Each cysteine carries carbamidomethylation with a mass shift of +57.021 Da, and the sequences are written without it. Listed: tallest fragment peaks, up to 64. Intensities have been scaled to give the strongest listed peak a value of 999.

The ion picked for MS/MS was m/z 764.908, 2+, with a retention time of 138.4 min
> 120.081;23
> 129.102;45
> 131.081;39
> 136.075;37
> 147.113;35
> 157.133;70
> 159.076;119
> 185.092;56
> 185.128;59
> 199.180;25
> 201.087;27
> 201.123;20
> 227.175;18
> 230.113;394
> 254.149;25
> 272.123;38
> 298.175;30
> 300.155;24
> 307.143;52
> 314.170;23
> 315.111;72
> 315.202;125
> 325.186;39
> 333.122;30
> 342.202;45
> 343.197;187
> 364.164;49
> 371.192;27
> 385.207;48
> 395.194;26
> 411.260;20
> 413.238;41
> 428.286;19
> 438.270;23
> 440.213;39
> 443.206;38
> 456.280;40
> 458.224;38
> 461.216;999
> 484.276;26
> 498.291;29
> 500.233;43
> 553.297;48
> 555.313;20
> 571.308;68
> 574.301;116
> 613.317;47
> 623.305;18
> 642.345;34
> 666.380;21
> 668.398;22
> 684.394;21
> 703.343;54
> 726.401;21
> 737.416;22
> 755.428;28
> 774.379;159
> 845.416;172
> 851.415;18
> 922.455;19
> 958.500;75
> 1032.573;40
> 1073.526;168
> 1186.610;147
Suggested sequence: SAAILDLAAEIPGCK
Match probability: 99%
PTMs: only the fixed ones | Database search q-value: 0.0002 | Order taken from the database: S1-A2
Labelled peaks: 461.216 is y4, 230.113 is b3, 343.197 is b4, 845.416 is y8, 1073.526 is y10, 774.379 is y7, 1186.610 is y11, 315.202 is a4, 159.076 is b2, 574.301 is y5, 958.500 is y9, 315.111 is int PGC, 157.133 is int AI-CO, 571.308 is b6, 185.128 is int AI, 703.343 is y6, 307.143 is y2, 364.164 is y3, 553.297 is b6-H2O, 385.207 is int LAAE, 342.202 is int ILD, 129.102 is y1-H2O, 413.238 is int AILD, 456.280 is b5, 325.186 is b4-H2O, 131.081 is a2, 443.206 is y4-H2O, 272.123 is int AAE, 147.113 is y1, 755.428 is b8, 371.192 is int DLAA, 201.087 is int AE, 199.180 is int IL-CO, 300.155 is int DLA, 314.170 is int AEI, 438.270 is b5-H2O, 737.416 is b8-H2O, 666.380 is b7-H2O, 684.394 is b7, 428.286 is a5, 227.175 is int IL

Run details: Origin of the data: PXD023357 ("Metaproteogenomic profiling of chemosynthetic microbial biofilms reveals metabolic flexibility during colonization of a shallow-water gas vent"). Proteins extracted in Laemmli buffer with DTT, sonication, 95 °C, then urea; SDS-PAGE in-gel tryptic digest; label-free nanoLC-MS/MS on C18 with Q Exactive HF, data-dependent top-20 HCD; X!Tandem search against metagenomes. Sample details: organism: microbial mat metagenome (Epsilon- and Gammaproteobacteria); material: filamentous microbial biofilm; setting: shallow-water marine gas vent, about 3 m depth; extract: total protein, Laemmli buffer and urea, in-gel trypsin digest; method: label-free nanoLC-MS/MS, C18, Q Exactive HF, data-dependent acquisition. The proteins were cleaved with trypsin.